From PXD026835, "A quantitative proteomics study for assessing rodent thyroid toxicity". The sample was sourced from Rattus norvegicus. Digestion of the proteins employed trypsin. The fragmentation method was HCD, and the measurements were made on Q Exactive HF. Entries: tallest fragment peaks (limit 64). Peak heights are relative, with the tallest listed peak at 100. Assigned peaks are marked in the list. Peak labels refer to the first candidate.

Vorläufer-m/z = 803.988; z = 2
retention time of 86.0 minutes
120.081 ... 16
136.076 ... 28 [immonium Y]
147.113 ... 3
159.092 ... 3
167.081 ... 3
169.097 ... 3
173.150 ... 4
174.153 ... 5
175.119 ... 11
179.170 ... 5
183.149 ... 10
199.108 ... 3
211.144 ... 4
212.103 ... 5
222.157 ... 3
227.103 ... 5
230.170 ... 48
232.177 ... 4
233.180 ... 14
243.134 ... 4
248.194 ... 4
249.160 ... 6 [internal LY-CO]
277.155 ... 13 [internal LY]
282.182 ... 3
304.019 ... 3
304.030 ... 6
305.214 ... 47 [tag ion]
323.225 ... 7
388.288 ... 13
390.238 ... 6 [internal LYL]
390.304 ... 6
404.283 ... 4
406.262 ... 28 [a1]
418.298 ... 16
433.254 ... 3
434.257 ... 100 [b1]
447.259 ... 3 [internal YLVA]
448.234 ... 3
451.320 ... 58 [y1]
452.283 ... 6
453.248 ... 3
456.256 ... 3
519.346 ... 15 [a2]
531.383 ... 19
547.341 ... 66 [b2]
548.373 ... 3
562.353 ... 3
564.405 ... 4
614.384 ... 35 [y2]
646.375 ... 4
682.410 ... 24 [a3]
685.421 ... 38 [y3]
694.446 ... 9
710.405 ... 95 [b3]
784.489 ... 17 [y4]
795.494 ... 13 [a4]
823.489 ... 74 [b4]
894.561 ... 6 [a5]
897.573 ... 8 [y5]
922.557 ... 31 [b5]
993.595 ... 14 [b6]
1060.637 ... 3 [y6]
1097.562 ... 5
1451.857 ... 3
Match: [+304.2071]-ELYLVAYK[+304.2071]
ID confidence: high
Modified residues: a TMTpro tag on the N-terminus and a TMTpro tag on K8